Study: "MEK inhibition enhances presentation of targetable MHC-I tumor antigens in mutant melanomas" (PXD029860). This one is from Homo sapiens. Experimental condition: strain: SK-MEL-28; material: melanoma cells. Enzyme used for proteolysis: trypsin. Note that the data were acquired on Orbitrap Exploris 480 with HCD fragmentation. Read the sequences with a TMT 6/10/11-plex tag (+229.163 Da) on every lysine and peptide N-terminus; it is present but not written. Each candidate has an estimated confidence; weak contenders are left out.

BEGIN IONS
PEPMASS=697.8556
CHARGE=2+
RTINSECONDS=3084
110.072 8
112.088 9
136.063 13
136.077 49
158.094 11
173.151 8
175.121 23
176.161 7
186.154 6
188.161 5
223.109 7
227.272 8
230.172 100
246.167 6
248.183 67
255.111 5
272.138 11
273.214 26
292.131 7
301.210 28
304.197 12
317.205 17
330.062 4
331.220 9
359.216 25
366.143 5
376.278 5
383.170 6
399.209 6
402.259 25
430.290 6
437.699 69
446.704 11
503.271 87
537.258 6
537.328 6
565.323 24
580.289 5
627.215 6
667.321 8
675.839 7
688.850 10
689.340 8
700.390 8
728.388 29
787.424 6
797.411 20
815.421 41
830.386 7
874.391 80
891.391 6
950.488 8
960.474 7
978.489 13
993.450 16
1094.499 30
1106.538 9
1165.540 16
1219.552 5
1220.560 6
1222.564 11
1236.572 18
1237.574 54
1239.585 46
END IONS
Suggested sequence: ATYYSYQNR
Conf.: very strong
Formula: C60[13C]4H92N15[15N]O19; Precursor error: +9.8 ppm; Bond coverage: 8 of 8; From protein: Histone acetyltransferase p300 (EP300, Q09472); Measured neutral mass: 1393.697 Da; Termini: one end was not made by the enzyme
Annotation: y1 +R (175.121), y4 +YQN (580.289), y5 +S (667.321), y6 +Y (830.386), y7 +Y (993.450), y8 +T (1094.499), b1 +A (301.210), b2 +T (402.259), b3 +Y (565.323), b4 +Y (728.388), b5 +S (815.421), b6 +Y (978.489), b7 +Q (1106.538), y1-NH3 (158.094), y2-NH3 (272.138), b5-H2O (797.411), b6-H2O (960.474), a1 (273.214), a3 (537.328), a4 (700.390), a5 (787.424), a6 (950.488), parent-H2O++ (688.850), parent-NH3++ (689.340), imm R-NH3 (112.088), imm Y (136.077), cleaved tag (230.172)